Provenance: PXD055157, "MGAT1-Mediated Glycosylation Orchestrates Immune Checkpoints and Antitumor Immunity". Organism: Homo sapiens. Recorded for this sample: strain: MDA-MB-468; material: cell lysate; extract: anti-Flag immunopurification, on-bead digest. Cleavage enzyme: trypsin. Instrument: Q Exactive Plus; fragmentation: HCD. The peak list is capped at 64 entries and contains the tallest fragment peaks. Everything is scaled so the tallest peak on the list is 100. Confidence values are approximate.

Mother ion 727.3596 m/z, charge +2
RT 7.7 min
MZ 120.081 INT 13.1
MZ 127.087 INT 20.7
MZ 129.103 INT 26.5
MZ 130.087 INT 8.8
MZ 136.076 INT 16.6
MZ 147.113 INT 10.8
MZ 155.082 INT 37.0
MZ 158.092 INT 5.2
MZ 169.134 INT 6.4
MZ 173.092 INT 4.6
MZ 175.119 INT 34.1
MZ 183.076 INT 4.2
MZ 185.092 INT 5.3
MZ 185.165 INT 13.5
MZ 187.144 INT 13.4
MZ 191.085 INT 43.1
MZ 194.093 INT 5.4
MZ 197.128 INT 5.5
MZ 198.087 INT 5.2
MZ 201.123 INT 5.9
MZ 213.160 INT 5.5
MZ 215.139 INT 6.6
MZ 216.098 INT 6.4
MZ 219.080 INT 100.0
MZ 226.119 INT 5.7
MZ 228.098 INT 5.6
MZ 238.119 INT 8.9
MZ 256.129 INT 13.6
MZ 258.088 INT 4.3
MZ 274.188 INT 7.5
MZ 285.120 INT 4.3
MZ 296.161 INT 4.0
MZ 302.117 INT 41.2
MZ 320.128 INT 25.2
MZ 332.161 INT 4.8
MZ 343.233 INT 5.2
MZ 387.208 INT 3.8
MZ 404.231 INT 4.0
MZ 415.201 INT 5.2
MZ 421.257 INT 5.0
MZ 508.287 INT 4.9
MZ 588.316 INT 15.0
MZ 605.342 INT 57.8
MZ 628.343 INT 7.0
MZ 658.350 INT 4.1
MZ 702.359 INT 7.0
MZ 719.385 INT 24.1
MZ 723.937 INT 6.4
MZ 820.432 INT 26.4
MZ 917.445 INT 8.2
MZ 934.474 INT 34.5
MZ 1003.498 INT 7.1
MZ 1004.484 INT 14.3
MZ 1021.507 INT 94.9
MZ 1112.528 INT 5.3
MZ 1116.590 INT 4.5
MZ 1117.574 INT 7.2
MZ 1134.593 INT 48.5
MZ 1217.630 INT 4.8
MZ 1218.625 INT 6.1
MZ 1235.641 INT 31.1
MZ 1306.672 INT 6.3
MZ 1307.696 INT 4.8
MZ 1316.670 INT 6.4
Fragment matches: y1 at 175.119 | y2 at 274.188 | y3 at 421.257 | y4 at 508.287 | y5 at 605.342 | y6 at 719.385 | y7 at 820.432 | y8 at 934.474 | y9 at 1021.507 | y10 at 1134.593 | y11 at 1235.641 | y12 at 1306.672 | b2 at 219.080 | b3 at 320.128 | y1-NH3 at 158.092 | y3-NH3 at 404.231 | y5-NH3 at 588.316 | y6-NH3 at 702.359 | y8-NH3 at 917.445 | y9-H2O at 1003.498 | y9-NH3 at 1004.484 | y10-H2O at 1116.590 | y10-NH3 at 1117.574 | y11-H2O at 1217.630 | b2-CH4SO at 155.082 | b3-CH4SO at 256.129 | b3-H2O at 302.117 | b4-H2O at 415.201 | a2 at 191.085 | int(AT) at 173.092 | int(PS) at 185.092 | int(TL-CO) at 187.144 | int(TL-H2O) at 197.128 | int(NT-H2O) at 198.087 | int(LS) at 201.123 | int(TL) at 215.139 | int(NT) at 216.098 | int(PSF) at 332.161 | immonium F at 120.081 | y11-H2O 13C at 1218.625
Rank 1: M[Oxidation]ATLSNTNPSFVR
Estimated probability: 0.99
Close rivals: none
Calculated mass: 1452.7031 Da
Share of listed intensity explained: 80%
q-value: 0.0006
Organism: Homo sapiens
Precursor neutral mass: 1452.705 Da
Termini: one end was not made by the enzyme
Order taken from the database: none